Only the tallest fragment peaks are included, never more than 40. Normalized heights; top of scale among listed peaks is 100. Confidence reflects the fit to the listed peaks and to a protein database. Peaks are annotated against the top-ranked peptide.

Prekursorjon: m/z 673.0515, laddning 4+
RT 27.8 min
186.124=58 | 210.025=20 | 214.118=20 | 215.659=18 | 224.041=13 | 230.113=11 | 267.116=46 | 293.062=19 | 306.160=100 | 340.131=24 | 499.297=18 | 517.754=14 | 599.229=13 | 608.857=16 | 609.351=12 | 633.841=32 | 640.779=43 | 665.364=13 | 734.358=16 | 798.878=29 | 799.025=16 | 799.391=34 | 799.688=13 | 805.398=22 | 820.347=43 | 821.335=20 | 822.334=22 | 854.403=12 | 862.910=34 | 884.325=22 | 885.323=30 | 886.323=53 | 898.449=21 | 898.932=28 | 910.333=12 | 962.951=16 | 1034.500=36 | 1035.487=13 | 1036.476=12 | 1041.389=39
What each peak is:
186.124 a2
214.118 b2
734.358 y13++
798.878 y14++
854.403 y15-NH3++
862.910 y15++
898.449 y16++
962.951 y17++
1036.476 y18++
Best hit: NVQEM(ox)M(ox)EAQEEGREYTGTSRPSK [fairly high, 90%]
Mods: oxidation on M5 and oxidation on M6
Mass error: +0.5 ppm
Protein's organism: Ectocarpus siliculosus
Neutral mass: 2688.177 Da

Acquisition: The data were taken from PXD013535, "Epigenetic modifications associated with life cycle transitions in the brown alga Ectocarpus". Species of origin: Ectocarpus siliculosus. Sample details: strain: Ec32; material: histones from isolated nuclei; extract: acid-extracted histones, SDS-PAGE gel band, protease digest. For digestion, trypsin was used. Instrument: Q Exactive HF-X (fragmentation by HCD).